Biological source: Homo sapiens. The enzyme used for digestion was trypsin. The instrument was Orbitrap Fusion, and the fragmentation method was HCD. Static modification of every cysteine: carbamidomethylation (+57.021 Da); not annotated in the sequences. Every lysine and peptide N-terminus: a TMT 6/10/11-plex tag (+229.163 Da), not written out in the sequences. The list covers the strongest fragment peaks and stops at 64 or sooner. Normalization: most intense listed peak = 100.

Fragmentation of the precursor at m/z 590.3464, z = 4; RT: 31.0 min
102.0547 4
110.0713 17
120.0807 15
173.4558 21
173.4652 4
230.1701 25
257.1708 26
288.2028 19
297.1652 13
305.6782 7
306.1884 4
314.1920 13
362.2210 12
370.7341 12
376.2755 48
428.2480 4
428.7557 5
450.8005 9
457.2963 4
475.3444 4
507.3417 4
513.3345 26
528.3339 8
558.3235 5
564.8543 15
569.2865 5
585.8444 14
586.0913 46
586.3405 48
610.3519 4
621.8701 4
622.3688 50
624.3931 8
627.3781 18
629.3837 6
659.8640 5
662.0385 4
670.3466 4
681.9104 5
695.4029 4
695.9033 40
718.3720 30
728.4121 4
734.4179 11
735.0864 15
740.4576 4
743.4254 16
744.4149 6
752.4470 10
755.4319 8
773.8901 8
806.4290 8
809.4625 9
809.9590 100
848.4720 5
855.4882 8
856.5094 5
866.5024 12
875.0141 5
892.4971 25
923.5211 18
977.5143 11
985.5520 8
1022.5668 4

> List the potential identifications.
EIAKLDDFLDLNHK
Estimated confidence: very high
Runners-up: -

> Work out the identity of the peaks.
Imm-E at 102.0547; Imm-H at 110.0713; Imm-F at 120.0807; cleaved tag at 230.1701; y2^2 at 257.1708; y3-NH3^2 at 305.6782; y3^2 at 314.1920; y4-NH3^2 at 362.2210; y4^2 at 370.7341; y1 at 376.2755; y5^2 at 428.2480; b4^2 at 450.8005; b5^2 at 507.3417; y2 at 513.3345; y7^2 at 558.3235; b6^2 at 564.8543; precursor-H2O^4 at 585.8444; precursor-NH3^4 at 586.0913; precursor-NH3^4 M+1 at 586.3405; y3-NH3 at 610.3519; b7^2 at 622.3688; y3 at 627.3781; b8^2 at 695.9033; y4 at 740.4576; b9^2 at 752.4470; b10^2 at 809.9590; y5 at 855.4882; b11^2 at 866.5024; b12^2 at 923.5211

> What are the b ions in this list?
b4, b5, b6, b7, b8, b9, b10, b11 and b12.

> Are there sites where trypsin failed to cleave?
n = 1; after K4.